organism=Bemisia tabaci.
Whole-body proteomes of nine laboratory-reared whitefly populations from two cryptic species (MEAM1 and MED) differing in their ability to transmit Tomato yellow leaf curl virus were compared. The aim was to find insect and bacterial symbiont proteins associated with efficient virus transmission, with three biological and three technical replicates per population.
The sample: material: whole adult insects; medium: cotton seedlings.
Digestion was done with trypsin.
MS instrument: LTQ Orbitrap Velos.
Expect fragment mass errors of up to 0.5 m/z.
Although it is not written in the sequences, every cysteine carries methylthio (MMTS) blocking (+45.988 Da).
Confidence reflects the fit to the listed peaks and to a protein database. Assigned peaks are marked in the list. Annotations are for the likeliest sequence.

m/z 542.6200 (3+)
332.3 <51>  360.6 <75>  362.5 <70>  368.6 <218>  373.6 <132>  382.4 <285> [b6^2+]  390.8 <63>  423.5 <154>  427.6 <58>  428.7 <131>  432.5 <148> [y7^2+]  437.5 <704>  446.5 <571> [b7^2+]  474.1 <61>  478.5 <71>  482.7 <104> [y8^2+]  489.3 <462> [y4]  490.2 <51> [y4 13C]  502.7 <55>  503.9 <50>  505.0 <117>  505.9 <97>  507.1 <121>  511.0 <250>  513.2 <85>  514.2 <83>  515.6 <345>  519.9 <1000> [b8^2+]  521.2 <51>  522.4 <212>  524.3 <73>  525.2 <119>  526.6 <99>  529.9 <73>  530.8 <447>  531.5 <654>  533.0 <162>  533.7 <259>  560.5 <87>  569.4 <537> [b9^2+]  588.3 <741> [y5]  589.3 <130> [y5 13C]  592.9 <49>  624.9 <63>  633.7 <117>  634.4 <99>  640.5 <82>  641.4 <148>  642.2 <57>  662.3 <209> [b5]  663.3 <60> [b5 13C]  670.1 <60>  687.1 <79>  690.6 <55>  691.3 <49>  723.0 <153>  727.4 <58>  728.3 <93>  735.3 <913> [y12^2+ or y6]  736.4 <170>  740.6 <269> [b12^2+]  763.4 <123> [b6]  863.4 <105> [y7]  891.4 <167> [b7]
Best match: RPNFFTQFVENVK - 99%
Mods: none
Formula: C76H112N20O20
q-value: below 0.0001
Measured neutral mass: 1624.838 Da
Order taken from the database: R1-F5, E10-V12